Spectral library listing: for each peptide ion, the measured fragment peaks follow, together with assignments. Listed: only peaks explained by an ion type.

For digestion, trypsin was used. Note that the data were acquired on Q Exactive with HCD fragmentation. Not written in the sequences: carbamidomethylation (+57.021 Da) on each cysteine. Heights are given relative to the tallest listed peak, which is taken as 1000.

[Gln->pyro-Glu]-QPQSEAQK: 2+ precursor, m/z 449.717
129.102=630 (y_1-18)
130.086=463 (y_1-17)
147.113=797 (y_1)
181.097=987 (a_2)
191.081=334 (b_2-18)
209.091=1000 (b_2)
257.160=242 (y_2-18)
258.143=407 (y_2-17)
275.170=190 (y_2)
337.149=696 (b_3)
346.207=480 (y_3)
475.250=237 (y_4)
562.282=707 (y_5)
673.314=377 (y_6-17)
Estimated confidence: 99%

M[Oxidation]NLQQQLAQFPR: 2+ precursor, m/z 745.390
175.119=500 (y_1)
262.085=1000 (b_2)
272.171=546 (y_2)
311.170=235 (b_3-64)
358.142=186 (b_3-17)
375.169=766 (b_3)
419.240=382 (y_3)
547.296=250 (y_4)
618.336=662 (y_5)
731.421=439 (y_6)
859.478=600 (y_7)
970.511=206 (y_8-17)
987.535=804 (y_8)
1098.564=262 (y_9-17)
1115.591=777 (y_9)
1218.603=232 (b_10)
1228.686=280 (y_10)
Estimated confidence: 90%

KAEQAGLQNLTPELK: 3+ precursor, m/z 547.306
129.102=1000 (y_1-18)
130.086=262 (y_1-17)
147.113=505 (y_1)
260.195=435 (y_2)
486.292=797 (y_4)
585.299=496 (b_6)
587.333=386 (y_5)
698.381=291 (b_7)
814.465=221 (y_7)
Estimated confidence: 99%

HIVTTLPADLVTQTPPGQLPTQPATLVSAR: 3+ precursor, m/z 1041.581
110.071=42 (immonium H)
175.119=37 (y_1)
223.155=90 (a_2)
230.113=88 (int. TQ)
251.149=129 (b_2)
283.140=45 (int. PGQ)
284.122=101 (int. PAD)
331.161=53 (int. TQT)
332.207=40 (b_3-18)
333.187=61 (y_3)
350.218=44 (b_3)
380.192=146 (int. PPGQ)
397.207=45 (int. LPAD)
432.257=39 (y_4)
474.758=43 (b_9^2)
493.278=143 (int. PPGQL)
531.304=88 (b_10^2)
534.302=61 (b_5-18)
552.311=44 (b_5)
647.386=142 (b_6-18)
665.397=229 (b_6)
768.424=45 (y_15^2)
808.434=70 (y_16-17^2)
814.475=241 (y_8)
816.956=1000 (y_16^2)
948.511=126 (b_9)
1061.596=105 (b_10)
1140.634=542 (y_11)
1160.670=114 (b_11)
1253.721=139 (y_12)
1389.758=46 (b_13)
1472.795=64 (b_14-18)
1490.819=135 (b_14)
1535.849=87 (y_15)
1632.903=237 (y_16)
Estimated confidence: 99%